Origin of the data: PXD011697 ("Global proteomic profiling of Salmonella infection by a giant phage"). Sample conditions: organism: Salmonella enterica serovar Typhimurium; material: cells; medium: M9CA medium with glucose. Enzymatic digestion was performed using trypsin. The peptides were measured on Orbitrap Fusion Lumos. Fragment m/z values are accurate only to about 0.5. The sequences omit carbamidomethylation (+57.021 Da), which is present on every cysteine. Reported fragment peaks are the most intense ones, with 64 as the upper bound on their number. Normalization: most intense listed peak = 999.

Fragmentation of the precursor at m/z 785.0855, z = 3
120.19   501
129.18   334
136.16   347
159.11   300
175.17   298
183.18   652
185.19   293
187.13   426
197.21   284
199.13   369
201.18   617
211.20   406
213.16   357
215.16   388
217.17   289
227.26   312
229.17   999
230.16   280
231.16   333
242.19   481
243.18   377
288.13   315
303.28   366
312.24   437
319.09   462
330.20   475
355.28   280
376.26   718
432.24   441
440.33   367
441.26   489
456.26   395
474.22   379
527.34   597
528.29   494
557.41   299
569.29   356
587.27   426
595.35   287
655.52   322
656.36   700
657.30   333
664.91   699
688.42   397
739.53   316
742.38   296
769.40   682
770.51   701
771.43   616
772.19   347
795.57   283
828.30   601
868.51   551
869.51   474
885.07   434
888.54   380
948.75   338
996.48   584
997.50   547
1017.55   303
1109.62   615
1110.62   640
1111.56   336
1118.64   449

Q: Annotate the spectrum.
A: y3 (303.28), y4 (440.33), y5 (527.34), y6 (656.36), y7 (769.40), y8 (868.51), y9 (996.48), y10 (1109.62), y13++ (742.38), b2 (229.17), b3 (330.20), b6 (587.27), b4-H2O (441.26), b6-H2O (569.29), b8-H2O (795.57), b11-H2O++ (557.41), a2 (201.18), y6 M+1 (657.30)

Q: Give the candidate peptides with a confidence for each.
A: {"IDTEGALLGNM[+15.9949]ILQVLESHGVK": "99%"}